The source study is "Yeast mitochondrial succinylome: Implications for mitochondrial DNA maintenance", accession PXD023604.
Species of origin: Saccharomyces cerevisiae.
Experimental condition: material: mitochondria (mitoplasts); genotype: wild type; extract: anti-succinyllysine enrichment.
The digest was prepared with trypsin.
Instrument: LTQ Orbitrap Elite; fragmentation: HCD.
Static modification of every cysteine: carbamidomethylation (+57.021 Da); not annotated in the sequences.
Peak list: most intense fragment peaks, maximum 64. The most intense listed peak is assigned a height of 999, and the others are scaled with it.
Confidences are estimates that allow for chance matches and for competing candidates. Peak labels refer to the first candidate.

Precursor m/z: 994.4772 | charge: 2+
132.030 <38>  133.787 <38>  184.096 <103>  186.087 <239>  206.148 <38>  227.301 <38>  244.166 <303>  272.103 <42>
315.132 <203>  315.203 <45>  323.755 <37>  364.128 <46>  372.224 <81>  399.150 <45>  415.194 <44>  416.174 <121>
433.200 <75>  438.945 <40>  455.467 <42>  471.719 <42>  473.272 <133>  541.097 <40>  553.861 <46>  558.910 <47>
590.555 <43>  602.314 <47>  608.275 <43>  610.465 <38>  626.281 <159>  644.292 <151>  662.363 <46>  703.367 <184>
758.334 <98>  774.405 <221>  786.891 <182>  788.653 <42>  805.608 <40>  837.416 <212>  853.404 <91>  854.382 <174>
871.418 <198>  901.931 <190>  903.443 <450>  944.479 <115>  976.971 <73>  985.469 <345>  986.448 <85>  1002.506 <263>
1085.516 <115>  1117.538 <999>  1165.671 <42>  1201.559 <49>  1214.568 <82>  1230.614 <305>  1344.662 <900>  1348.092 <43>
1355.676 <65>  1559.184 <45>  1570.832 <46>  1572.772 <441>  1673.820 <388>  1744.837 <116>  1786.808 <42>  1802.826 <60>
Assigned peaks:
- y2, 244.166
- y3, 315.203
- y4, 372.224
- y5, 473.272
- y6, 602.314
- y7, 703.367
- y8, 774.405
- y9, 903.443
- y10, 1002.506
- y11, 1117.538
- y12, 1230.614
- y13, 1344.662
- y14, 1572.772
- y14^2+, 786.891
- y15, 1673.820
- y15^2+, 837.416
- y16^2+, 901.931
- b2, 186.087
- b3, 315.132
- b4, 416.174
- b5, 644.292
- b6, 758.334
- b7, 871.418
- b8, 986.448
- b9, 1085.516
- b10, 1214.568
- b4-NH3, 399.150
- b5-H2O, 626.281
- b7-H2O, 853.404
- b7-NH3, 854.382
- p-H2O^2+, 985.469
Peptide call: NAETK[Succinyl]NLDVEATETGAPK
Conf.: very high, 99%
Theoretical neutral mass: 1986.9382 Da
Intensity explained: 81%
Cleavages seen: 15 of 17
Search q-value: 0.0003